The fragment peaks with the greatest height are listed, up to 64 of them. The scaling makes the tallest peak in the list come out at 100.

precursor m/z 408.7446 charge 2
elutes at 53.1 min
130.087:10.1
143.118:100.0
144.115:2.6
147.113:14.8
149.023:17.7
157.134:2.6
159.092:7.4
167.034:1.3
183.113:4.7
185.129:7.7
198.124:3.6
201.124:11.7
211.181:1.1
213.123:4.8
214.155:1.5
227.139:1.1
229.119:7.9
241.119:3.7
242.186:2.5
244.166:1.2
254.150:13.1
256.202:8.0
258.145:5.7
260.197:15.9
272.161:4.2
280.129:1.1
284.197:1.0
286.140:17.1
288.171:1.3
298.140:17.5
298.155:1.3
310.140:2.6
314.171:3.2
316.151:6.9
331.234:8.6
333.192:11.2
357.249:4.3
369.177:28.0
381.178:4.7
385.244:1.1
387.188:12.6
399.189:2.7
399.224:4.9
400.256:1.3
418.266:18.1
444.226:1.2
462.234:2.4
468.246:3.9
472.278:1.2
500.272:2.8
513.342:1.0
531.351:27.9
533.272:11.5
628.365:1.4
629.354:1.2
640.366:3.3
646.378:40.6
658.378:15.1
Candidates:
  [Carbamidomethyl]-IDLSAIK (fairly high, 90%)
PTMs: carbamidomethylation on the N-terminus
Formula: C36H65N9O12
Calculated monoisotopic mass: 815.4753 Da
Precursor error: -0.8 ppm
Bond coverage: 6 of 6
Precursor neutral mass: 815.475 Da
Stretches of unproven order: none
Assignments:
130.087:10.1 [y1-NH3]
143.118:100.0 [a1]
144.115:2.6 [?]
147.113:14.8 [y1]
149.023:17.7 [?]
157.134:2.6 [int. AI-CO]
159.092:7.4 [?]
167.034:1.3 [?]
183.113:4.7 [?]
185.129:7.7 [int. AI]
198.124:3.6 [?]
201.124:11.7 [y4-NH3^2]
211.181:1.1 [?]
213.123:4.8 [?]
214.155:1.5 [?]
227.139:1.1 [?]
229.119:7.9 [int. DL]
241.119:3.7 [?]
242.186:2.5 [y2-H2O]
244.166:1.2 [?]
254.150:13.1 [int. LSA-H2O]
256.202:8.0 [?]
258.145:5.7 [a2]
260.197:15.9 [y2]
272.161:4.2 [int. LSA]
280.129:1.1 [?]
284.197:1.0 [?]
286.140:17.1 [b2]
288.171:1.3 [?]
298.140:17.5 [int. DLS-H2O]
298.155:1.3 [?]
310.140:2.6 [?]
314.171:3.2 [?]
316.151:6.9 [int. DLS]
331.234:8.6 [y3]
333.192:11.2 [?]
357.249:4.3 [?]
369.177:28.0 [?]
381.178:4.7 [?]
385.244:1.1 [int. LSAI]
387.188:12.6 [int. DLSA]
399.189:2.7 [?]
399.224:4.9 [b3]
400.256:1.3 [y4-H2O]
418.266:18.1 [y4]
444.226:1.2 [?]
462.234:2.4 [?]
468.246:3.9 [b4-H2O]
472.278:1.2 [?]
500.272:2.8 [?]
513.342:1.0 [y5-H2O]
531.351:27.9 [y5]
533.272:11.5 [?]
628.365:1.4 [y6-H2O]
629.354:1.2 [y6-NH3]
640.366:3.3 [?]
646.378:40.6 [y6]
658.378:15.1 [?]

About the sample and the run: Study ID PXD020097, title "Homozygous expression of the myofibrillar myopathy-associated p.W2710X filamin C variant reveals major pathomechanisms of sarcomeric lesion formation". Organism(s): Mus musculus. Recorded for this sample: material: soleus muscle fiber sarcoplasm, laser-microdissected; extract: tryptic digest. Proteins were digested with trypsin. The experiment used Q Exactive as its mass spectrometer.